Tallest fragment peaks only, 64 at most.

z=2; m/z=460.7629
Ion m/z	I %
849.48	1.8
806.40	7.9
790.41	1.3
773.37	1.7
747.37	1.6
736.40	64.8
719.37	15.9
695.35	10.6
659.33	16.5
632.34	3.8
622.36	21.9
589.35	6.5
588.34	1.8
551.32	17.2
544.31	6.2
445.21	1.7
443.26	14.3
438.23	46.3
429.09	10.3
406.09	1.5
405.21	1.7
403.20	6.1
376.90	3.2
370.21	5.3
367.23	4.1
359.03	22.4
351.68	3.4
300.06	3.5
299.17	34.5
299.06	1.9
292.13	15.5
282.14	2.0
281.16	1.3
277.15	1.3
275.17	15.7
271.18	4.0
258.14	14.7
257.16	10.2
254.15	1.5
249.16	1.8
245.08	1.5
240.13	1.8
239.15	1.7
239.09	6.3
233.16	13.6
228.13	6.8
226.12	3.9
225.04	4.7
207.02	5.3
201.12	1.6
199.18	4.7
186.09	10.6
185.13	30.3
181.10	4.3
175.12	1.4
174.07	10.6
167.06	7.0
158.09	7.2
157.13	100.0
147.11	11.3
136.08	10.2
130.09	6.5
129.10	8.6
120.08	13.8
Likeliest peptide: ALNAIYQK (prob. 0.99)
Formula: C42H69N11O12; Calculated mass: 919.5127 Da; Bonds covered: 7 of 7; Species: Homo sapiens
Assigned peaks:
129.10  y1-H2O
130.09  y1-NH3
136.08  immonium Y
147.11  y1
157.13  a2
158.09  internal NA-CO
185.13  b2
186.09  internal NA
228.13  internal LN
249.16  internal IY-CO
257.16  y2-H2O
258.14  y2-NH3
271.18  a3
275.17  y2
277.15  internal IY
281.16  b3-H2O
282.14  b3-NH3
292.13  internal YQ
299.17  b3
370.21  b4
405.21  internal IYQ
438.23  y3
551.32  y4
622.36  y5
719.37  y6-NH3
736.40  y6
849.48  y7

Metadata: The sample derives from Homo sapiens. Fragmentation = HCD.